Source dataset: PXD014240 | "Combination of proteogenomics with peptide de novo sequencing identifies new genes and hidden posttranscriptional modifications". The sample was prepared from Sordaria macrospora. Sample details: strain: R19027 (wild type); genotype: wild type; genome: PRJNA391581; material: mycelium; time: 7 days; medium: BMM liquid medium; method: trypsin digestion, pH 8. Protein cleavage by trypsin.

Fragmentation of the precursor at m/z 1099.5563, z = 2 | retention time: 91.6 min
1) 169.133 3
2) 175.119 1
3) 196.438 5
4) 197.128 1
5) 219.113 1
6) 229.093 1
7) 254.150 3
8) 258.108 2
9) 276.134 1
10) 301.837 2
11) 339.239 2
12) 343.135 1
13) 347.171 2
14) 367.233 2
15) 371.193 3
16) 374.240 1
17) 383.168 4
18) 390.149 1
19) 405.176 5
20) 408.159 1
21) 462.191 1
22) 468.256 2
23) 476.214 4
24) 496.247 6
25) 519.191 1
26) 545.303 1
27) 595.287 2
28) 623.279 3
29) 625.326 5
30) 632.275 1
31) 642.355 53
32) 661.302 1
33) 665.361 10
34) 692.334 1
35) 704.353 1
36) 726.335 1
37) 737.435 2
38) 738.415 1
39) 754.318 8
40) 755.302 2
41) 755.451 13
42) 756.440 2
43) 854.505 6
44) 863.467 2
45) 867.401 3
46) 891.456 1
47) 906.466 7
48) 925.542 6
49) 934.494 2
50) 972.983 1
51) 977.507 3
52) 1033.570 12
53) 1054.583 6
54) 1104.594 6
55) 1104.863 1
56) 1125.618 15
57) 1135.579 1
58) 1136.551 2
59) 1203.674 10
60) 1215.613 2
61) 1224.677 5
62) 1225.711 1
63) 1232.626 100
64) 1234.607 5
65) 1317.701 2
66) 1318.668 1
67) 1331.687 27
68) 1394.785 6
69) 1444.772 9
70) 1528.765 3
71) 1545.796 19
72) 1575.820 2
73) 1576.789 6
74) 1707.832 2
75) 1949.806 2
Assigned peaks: 175.119 is y(1), 219.113 is b(2), 347.171 is b(3), 390.149 is internal EFM-H2O, 405.176 is internal FQE, 408.159 is internal EFM, 476.214 is b(4), 595.287 is a(5), 623.279 is b(5), 754.318 is b(6), 867.401 is b(7), 906.466 is y(8), 977.507 is y(9), 1135.579 is y(11), 1215.613 is y(12)-NH3, 1232.626 is y(12), 1331.687 is y(13), 1444.772 is y(14), 1575.820 is y(15)
Interpretation: AFQEFMIVPSAAPSFSEALR, probability 0.99
Modified residues: none
Chemical formula: C101H152N24O29S
Calculated mass: 2197.0878 Da
Mass error: +4.7 ppm
Share of listed intensity explained: 42%
Bond coverage: 11 of 19
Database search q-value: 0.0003
Source protein: Enolase (SMACR_00379, A0A8S8ZQ61)
Residues: 165-184
Order not fixed by the main ion series: A1-F2, S10-A11, P13-L19